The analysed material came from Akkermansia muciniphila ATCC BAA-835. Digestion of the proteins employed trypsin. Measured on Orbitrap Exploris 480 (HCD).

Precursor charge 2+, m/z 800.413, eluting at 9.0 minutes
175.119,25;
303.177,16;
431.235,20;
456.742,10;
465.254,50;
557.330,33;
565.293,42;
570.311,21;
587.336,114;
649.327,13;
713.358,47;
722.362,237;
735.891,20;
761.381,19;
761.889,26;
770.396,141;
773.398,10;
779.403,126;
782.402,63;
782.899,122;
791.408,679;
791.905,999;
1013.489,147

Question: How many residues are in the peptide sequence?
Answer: 13 residues long.

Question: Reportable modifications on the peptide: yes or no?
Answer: Nope.

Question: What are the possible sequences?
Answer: EVIEAERADQRQR
Posterior probability: 0.99

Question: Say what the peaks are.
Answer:
791.905 → prec-NH3²⁺
791.408 → prec-H2O²⁺
1013.489 → b9
587.336 → y4
465.254 → y7²⁺
713.358 → b12²⁺
565.293 → y9²⁺
175.119 → y1
570.311 → y4-NH3
735.891 → y12²⁺
303.177 → y2
649.327 → b11²⁺
773.398 → y6
456.742 → y7-NH3²⁺